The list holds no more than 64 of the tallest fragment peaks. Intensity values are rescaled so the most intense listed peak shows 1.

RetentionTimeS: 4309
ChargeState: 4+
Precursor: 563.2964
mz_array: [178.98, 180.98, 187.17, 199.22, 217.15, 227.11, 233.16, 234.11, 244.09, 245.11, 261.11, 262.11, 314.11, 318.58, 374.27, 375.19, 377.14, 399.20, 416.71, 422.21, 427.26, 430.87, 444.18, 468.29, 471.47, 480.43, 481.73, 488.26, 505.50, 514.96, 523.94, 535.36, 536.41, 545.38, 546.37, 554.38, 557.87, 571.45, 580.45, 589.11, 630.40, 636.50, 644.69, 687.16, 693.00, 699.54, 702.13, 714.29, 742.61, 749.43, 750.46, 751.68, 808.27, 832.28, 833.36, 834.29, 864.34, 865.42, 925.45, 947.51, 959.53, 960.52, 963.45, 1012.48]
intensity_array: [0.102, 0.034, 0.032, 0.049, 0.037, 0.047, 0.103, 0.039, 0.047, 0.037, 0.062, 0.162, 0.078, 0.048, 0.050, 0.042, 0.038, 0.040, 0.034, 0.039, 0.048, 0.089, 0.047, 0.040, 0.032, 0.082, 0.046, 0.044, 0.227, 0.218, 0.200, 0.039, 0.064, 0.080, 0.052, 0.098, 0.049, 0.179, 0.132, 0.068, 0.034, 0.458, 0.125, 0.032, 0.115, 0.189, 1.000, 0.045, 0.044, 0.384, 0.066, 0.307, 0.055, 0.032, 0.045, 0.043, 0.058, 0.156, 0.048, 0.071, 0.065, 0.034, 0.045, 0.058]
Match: ELRHPNIVSLQDVLMQDSR (prob. 99%)
Mods: none | Chemical formula: C95H160N30O31S | Monoisotopic mass: 2249.1586 Da | Matched intensity: 62% | Species: Mus musculus | Stretches of unproven order: E1-R3, P5-I7, S18-R19
Identified fragments:
* 262.11 = y2
* 377.14 = y3
* 399.20 = b3
* 430.87 = b7++
* 480.43 = b8++
* 505.50 = y4
* 514.96 = b9-H2O++
* 523.94 = b9++
* 536.41 = b4
* 571.45 = b10-H2O++
* 580.45 = b10++
* 636.50 = y5
* 644.69 = b11++
* 693.00 = b12-H2O++ or b18+++
* 702.13 = b12++
* 749.43 = y6
* 750.46 = y6 13C
* 751.68 = b13++
* 959.53 = b8
* 960.52 = b8 13C
* 963.45 = y8

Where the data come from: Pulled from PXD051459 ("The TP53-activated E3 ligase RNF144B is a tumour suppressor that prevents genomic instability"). The sample is from Mus musculus. Sample details: material: oncogene-expressing (E1A, HRas G12V) mouse embryonic fibroblasts; genotype: control shRNA (Renilla); medium: DMEM with 10% FBS. The digest was prepared with trypsin. Acquisition: HCD on Orbitrap Eclipse. Fragment m/z values are accurate only to about 0.5.